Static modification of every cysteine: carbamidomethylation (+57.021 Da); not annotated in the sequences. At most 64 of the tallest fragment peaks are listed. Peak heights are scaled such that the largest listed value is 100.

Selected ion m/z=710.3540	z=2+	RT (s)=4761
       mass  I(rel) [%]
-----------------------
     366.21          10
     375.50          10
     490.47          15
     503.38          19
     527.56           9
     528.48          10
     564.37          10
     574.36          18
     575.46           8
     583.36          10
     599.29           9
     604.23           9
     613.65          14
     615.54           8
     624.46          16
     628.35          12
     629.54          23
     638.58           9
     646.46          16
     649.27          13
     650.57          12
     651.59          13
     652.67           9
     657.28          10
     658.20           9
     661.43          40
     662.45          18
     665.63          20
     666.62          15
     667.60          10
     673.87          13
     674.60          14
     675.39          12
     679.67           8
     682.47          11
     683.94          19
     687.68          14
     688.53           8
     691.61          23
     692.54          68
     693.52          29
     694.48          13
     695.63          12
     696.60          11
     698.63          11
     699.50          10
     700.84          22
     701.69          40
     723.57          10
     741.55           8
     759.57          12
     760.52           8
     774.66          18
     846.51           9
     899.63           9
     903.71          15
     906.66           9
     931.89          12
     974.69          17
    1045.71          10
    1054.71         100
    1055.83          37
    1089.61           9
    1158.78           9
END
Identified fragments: {"y3+ +LSR": 375.50, "y4+ +Q": 503.38, "y5+ +A": 574.36, "y6+ +S": 661.43, "y7+ +L": 774.66, "y8+ +E": 903.71, "y9+ +A": 974.69, "y10+ +D": 1089.61, "y12++ +SA": 624.46, "b7+": 646.46, "b8+ +L": 759.57, "b9+ +S": 846.51, "b11+ +AQ": 1045.71, "b12+ +L": 1158.78, "b7-H2O+": 628.35, "b8-H2O+": 741.55, "b10-H2O+": 899.63, "p-H2O++": 701.69, "y5+ M+1": 575.46, "y6+ M+1": 662.45}
Candidate peptides: {"TASADAELSAQLSR": "very likely"}
Molecular formula: C57H98N18O24; Monoisotopic mass: 1418.7001 Da; Cleavages seen: 10 of 13; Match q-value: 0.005; Protein match: EF-hand domain-containing protein D1 (EFHD1, Q9BUP0); Protein positions: 48-61; Taxon: Homo sapiens; Neutral mass: 1418.693 Da

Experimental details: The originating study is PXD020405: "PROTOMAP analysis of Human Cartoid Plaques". Sample origin: Homo sapiens. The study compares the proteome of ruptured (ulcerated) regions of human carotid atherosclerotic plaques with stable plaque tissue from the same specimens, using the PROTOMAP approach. The peptides result from digestion with trypsin. The fragmentation method was CID. Fragments were measured at unit resolution, so match them within 0.5 m/z.